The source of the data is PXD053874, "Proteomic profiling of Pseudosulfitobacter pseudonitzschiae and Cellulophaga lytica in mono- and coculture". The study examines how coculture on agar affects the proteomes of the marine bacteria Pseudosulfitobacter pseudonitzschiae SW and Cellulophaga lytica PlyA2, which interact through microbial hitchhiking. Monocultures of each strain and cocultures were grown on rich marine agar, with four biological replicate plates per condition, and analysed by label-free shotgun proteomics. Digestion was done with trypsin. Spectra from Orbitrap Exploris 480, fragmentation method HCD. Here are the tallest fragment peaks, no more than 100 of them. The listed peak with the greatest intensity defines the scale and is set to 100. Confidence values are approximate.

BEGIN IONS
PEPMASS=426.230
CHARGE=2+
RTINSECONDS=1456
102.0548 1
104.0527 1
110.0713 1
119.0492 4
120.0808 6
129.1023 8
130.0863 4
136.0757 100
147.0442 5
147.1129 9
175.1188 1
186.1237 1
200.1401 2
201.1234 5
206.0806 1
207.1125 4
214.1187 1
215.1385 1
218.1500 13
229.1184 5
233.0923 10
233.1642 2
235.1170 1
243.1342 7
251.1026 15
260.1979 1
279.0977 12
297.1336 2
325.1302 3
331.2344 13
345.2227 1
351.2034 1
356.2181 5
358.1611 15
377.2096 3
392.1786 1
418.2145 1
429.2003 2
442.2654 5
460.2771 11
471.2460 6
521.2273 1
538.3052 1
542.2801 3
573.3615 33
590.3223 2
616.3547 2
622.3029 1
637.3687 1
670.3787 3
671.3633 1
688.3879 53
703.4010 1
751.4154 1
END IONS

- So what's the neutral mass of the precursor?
  Subtract 1.00728 from the m/z and multiply the result by 2: 850.445 Da.

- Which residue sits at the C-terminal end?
  Residue: lysine (K).

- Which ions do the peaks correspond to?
  y1 +K = 147.11 | y2 +A = 218.15 | y3 +L = 331.23 | y4 +E = 460.28 | y5 +L = 573.36 | y6 +D = 688.39 | b2 +YD = 279.10 | b3 +L = 392.18 | b4 +E = 521.23 | y1-18 = 129.10 | y1-17 = 130.09 | y2-18 = 200.14 | y2-17 = 201.12 | y4-18 = 442.27 | y6-18 = 670.38 | y6-17 = 671.36 | a2 = 251.10 | internal LE-28 = 215.14 | internal DL = 229.12 | internal LE = 243.13 | internal LEL = 356.22 | internal DLE = 358.16 | internal DLEL = 471.25 | immonium E = 102.05 | immonium Y = 136.08

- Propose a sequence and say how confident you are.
  YDLELAK (99%)

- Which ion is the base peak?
  m/z 136.0757, ion immonium Y, the immonium ion of tyrosine.